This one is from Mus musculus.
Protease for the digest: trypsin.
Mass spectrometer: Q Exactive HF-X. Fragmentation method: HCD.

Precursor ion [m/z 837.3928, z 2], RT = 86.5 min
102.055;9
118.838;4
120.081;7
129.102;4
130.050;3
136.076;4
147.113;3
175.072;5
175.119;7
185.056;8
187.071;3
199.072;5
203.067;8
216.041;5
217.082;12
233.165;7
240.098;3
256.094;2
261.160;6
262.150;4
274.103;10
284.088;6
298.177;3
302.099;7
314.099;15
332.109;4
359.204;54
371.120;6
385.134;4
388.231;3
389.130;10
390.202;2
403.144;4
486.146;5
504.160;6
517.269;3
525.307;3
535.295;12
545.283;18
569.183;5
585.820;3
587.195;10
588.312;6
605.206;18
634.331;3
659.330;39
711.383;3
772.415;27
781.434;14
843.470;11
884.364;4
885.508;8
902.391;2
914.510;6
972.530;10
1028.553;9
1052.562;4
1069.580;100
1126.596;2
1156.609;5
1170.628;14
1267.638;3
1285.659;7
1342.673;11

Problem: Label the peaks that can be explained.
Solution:
immonium E 102.06
a2 175.07
y1 175.12
b2-H2O 185.06
EG internal 187.07
SE-H2O internal 199.07
b2 203.07
SE internal 217.08
SEG-H2O internal 256.09
y2 262.15
SEG internal 274.10
EGD-H2O internal 284.09
PSL internal 298.18
EGD internal 302.10
b3-H2O 314.10
b3 332.11
y3 359.20
b4-H2O 371.12
b4 389.13
EGDT internal 403.14
b5-H2O 486.15
b5 504.16
PSLIN internal 525.31
y9^2 535.30
y4 545.28
y10^2 585.82
b6-H2O 587.20
b6 605.21
y11-H2O^2 634.33
y5 659.33
PSLINW internal 711.38
y6 772.42
b9-H2O 884.36
y7 885.51
y8 972.53
y9-NH3 1052.56
y9 1069.58
y10 1170.63
y11-H2O 1267.64
y11 1285.66
y12 1342.67

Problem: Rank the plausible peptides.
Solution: DSEGDTPSLINWPSR - almost certain
Looks chimeric with: FLEQQNAALAAEVNR, charge 2, m/z 837.44; its peaks: b2 261.16, y3 388.23, b3 390.20, y5 588.31, y8 843.47, y9 914.51, y10 1028.55, y11 1156.61